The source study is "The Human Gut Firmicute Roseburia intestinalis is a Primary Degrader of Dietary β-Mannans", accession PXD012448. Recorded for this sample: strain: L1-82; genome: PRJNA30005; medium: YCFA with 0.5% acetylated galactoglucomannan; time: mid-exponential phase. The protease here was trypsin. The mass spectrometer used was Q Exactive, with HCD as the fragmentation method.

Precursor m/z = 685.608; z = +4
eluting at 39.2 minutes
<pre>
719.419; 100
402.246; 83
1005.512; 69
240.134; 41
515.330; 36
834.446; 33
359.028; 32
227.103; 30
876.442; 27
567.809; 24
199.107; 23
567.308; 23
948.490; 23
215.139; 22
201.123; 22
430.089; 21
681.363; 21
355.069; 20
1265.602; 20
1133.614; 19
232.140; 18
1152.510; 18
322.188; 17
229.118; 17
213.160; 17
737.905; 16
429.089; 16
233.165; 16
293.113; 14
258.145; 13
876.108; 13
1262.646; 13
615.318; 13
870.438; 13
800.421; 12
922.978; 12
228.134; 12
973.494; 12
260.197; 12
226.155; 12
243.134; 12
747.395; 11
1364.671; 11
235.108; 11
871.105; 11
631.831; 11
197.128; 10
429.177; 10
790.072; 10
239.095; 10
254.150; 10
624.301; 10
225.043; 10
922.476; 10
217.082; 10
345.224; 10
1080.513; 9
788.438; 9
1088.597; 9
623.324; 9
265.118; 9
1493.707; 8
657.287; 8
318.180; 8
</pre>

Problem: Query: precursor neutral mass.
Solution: Evaluating 4 × (m/z − 1.00728) gives 2738.403 Da.

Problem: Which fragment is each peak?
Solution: {"201.123": "int(VE-CO)", "213.160": "int(IV)", "215.139": "int(IE-CO)", "228.134": "int(GIG)", "229.118": "int(VE)", "232.140": "y2", "240.134": "int(EK-H2O)", "243.134": "int(IE)", "254.150": "b3-H2O", "258.145": "int(EK)", "265.118": "int(EY-CO)", "293.113": "int(EY)", "318.180": "int(GFL)", "345.224": "y3", "402.246": "y4", "515.330": "y5", "567.308": "y11++", "567.809": "y11++ isotope", "624.301": "b11-H2O++", "631.831": "y12++", "681.363": "y13++", "719.419": "y7", "737.905": "y14++", "834.446": "y8", "876.108": "y24+++", "876.442": "y24+++ isotope", "948.490": "y9", "973.494": "b9", "1005.512": "y10", "1133.614": "y11", "1262.646": "y12", "1265.602": "b11"}

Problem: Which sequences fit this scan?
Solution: LGTTSDRIEYEIVEKGNN[Deamidated]GFLGIGR
Match probability: 98%

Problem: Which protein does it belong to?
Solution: RNA-binding protein KhpB (khpB, C7GCL1), residues 22 to 46.

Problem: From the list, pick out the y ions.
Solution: y2, y3, y4, y5, y7, y8, y9, y10, y11, y12, y13, y14 and y24.

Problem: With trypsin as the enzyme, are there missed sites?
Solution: The peptide has 2, after R7 and K15.

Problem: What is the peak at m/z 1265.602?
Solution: The identity of the m/z 1265.602 peak is b11: the first 11 residues (LGTTSDRIEYE), charge 1+.